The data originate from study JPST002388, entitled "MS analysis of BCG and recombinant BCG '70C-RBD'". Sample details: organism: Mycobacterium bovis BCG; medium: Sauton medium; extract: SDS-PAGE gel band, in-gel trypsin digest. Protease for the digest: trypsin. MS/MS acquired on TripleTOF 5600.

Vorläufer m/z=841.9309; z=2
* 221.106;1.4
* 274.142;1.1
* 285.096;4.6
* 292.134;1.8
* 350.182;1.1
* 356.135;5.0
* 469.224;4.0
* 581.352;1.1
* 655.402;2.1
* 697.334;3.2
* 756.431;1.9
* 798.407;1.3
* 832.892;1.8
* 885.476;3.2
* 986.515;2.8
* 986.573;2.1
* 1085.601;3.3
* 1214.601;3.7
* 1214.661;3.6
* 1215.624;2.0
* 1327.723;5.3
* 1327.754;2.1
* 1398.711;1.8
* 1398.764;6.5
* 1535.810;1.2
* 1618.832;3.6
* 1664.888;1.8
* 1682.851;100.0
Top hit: M[+15.9949]HAIEVTETGGPGVLR
Estimated confidence: secure
Next best: nothing close
Elemental formula: C71H119N21O24S | Precursor error: +0.9 ppm | Intensity explained: 85% | Bonds covered: 9 of 15 | Observed mass: 1681.847 Da | Residues whose order the peaks leave open: G10-R16
Peak annotations:
parent 1682.85
y14 1398.76
y13 1327.72
b3 356.14
b2 285.10
b4 469.22
y12 1214.66
y11 1085.60
y9 885.48
b6 697.33
y10 986.52
y7 655.40
y8 756.43
y15 1535.81